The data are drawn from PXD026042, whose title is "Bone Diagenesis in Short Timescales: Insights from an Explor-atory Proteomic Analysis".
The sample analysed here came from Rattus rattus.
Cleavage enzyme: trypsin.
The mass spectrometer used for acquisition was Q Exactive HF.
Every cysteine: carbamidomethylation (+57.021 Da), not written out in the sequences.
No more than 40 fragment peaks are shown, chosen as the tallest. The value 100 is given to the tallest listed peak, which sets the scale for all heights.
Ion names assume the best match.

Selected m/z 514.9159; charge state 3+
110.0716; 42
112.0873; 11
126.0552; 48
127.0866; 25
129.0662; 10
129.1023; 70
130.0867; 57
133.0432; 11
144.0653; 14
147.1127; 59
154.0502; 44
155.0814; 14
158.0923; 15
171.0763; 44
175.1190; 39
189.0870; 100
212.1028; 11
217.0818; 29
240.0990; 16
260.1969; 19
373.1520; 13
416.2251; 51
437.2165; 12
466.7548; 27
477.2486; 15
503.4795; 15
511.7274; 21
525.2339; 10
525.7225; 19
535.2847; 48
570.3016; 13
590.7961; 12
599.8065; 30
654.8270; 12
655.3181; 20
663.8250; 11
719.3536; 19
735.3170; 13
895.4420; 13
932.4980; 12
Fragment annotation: y(1) +K 147.1127 | y(2) +L 260.1969 | y(4) +GC 477.2486 | y(8) 932.4980 | y(8)++ 466.7548 | y(9)++ +H 535.2847 | y(10)++ +E 599.8065 | b(2) +SE 217.0818 | y(1)-H2O 129.1023 | y(1)-NH3 130.0867 | y(10)-H2O++ 590.7961 | y(11)-H2O++ 654.8270 | y(11)-NH3++ 655.3181 | y(12)-H2O++ 719.3536 | b(9)-NH3++ 525.2339 | a(2) 189.0870 | imm H 110.0716 | imm R-NH3 112.0873 | imm C(cam) 133.0432
Best hit: SEQEHGRLEGCLK (confidence 99%)
Modified residues: only the fixed ones | Monoisotopic mass: 1541.7256 Da | Explained intensity: 57% | Protein match: C-type lectin domain family 11 member A (Clec11a, O88201) | Protein positions: 172-184